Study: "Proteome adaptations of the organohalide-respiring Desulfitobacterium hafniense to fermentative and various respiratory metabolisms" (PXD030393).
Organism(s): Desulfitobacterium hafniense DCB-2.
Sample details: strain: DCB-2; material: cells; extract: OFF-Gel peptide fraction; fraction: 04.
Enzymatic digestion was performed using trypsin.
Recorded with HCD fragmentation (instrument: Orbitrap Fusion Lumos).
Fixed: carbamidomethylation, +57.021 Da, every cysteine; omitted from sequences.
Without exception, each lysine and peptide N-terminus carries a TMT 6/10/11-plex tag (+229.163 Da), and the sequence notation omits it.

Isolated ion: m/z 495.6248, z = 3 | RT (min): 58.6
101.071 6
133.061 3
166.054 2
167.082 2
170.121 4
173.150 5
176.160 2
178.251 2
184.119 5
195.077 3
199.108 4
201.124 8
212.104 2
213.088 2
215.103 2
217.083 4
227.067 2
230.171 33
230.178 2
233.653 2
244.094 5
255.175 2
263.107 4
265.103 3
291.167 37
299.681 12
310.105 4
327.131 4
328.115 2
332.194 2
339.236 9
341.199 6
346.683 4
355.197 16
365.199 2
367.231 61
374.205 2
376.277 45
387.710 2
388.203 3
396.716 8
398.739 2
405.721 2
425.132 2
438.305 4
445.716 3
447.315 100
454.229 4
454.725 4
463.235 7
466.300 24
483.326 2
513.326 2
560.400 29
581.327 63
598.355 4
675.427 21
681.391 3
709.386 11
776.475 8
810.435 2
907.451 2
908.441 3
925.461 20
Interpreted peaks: y2 = 447.315 | b3 = 581.327 | b1 = 367.231 | y1 = 376.277 | b3 2+ = 291.167 | cleaved tag = 230.171 | y3 = 560.400 | b2 = 466.300 | y4 = 675.427 | b6 = 925.461 | b4 2+ = 355.197 | b4 = 709.386 | a1 = 339.236 | y5 = 776.475 | b5-H2O 2+ = 396.716 | b6 2+ = 463.235 | imm Q = 101.071 | b1 2+ = 184.119 | int DQ = 244.094 | b6-H2O 2+ = 454.229 | a2 = 438.305 | b6-NH3 2+ = 454.725 | b4-NH3 2+ = 346.683 | int TD = 217.083 | b6-NH3 = 908.441 | a4 = 681.391 | b2 2+ = 233.653 | b6-H2O = 907.451 | b5 = 810.435 | b5 2+ = 405.721 | int VD = 215.103
Proposed sequence: HVDQTDIAK
Assignment confidence: near certain
Chemical formula: C59[13C]8H111N15[15N]2O20 | Theoretical neutral mass: 1483.8400 Da | Mass error: +8.4 ppm | Bonds covered: 8 of 8 | Peptide ends: one end was not made by the enzyme